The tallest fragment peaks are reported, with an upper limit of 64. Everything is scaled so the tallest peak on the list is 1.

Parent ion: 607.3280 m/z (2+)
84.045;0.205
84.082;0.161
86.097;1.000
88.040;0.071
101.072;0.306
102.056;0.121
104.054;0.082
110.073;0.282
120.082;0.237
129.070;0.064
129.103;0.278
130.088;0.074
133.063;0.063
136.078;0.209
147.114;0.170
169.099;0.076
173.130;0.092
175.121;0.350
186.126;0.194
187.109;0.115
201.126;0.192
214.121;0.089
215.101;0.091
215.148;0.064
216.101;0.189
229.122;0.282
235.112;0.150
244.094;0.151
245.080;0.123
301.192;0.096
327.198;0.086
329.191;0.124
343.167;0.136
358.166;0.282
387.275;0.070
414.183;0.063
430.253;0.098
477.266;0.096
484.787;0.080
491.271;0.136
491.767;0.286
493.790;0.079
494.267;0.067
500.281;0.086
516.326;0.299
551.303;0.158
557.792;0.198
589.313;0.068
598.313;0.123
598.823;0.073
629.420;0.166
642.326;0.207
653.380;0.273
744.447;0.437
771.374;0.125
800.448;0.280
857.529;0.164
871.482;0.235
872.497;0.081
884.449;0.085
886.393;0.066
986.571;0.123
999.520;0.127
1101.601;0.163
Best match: VDQAFHELVR
Certainty: 99%
Modifications: none | Precursor mass error: +13.4 ppm | Backbone bonds with an ion: 8 of 9 | Protein's organism: Homo sapiens | Peptide ends: one end was not made by the enzyme | Order not shown by the fragments: L8-V9
Assigned peaks:
mz,ion
84.045,imm E-H2O
86.097,imm L/I
88.040,imm D
101.072,imm Q
102.056,imm E
110.073,imm H
120.082,imm F
175.121,y1
187.109,a2
215.101,b2
327.198,y5++
343.167,b3
387.275,y3
414.183,b7++
491.271,y8-H2O++
491.767,y8-NH3++
500.281,y8++
516.326,y4
557.792,y9++
598.313,prec-H2O++
598.823,prec-NH3++
653.380,y5
800.448,y6
871.482,y7
999.520,y8

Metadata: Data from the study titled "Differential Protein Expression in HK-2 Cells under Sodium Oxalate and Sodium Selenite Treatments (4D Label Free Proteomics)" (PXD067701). The biological material was derived from Homo sapiens. Digestion was done with trypsin. Precursors were fragmented using HCD; instrument: Q Exactive.